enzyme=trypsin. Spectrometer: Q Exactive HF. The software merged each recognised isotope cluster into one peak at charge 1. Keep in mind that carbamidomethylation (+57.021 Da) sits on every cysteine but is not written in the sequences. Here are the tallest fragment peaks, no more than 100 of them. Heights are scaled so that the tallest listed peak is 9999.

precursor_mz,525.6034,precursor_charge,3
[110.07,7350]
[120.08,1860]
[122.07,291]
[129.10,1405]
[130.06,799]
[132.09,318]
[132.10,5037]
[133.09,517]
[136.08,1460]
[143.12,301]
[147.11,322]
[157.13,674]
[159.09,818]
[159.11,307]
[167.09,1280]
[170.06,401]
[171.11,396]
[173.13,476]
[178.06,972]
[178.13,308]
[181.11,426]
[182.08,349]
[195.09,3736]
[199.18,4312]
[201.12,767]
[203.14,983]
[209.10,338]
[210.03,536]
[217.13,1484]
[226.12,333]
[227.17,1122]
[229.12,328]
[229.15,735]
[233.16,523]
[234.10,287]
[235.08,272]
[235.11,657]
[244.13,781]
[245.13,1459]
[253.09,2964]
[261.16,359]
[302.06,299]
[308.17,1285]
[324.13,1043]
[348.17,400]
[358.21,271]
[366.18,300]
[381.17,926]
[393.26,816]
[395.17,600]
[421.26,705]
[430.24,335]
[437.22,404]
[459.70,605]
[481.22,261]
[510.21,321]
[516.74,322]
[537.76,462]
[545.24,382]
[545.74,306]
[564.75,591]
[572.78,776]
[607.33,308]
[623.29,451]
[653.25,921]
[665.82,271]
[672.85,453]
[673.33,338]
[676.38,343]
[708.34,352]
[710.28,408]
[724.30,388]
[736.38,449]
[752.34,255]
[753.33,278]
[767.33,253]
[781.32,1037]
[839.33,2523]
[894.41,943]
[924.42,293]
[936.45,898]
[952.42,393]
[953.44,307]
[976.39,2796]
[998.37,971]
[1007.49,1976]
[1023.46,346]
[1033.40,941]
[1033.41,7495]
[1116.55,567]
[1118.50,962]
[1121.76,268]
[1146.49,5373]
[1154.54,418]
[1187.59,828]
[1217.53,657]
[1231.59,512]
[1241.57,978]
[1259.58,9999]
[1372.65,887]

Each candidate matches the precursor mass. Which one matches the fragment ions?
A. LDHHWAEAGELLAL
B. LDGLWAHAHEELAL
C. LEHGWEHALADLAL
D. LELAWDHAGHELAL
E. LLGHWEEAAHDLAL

(E)

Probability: 99%
Ions assigned:
110.07 → imm(H)
132.10 → y1
159.09 → imm(W)
199.18 → a2
203.14 → y2
227.17 → b2
308.17 → internal LGH
324.13 → internal AHD
366.18 → internal HDL
381.17 → internal GHW
393.26 → a4
395.17 → internal AAHD
421.26 → b4
437.22 → internal AHDL
510.21 → internal GHWE
572.78 → b10++
607.33 → b5
736.38 → b6
936.45 → b8
1007.49 → b9
1154.54 → y10
1231.59 → a11
1241.57 → b11-H2O
1259.58 → b11
1372.65 → b12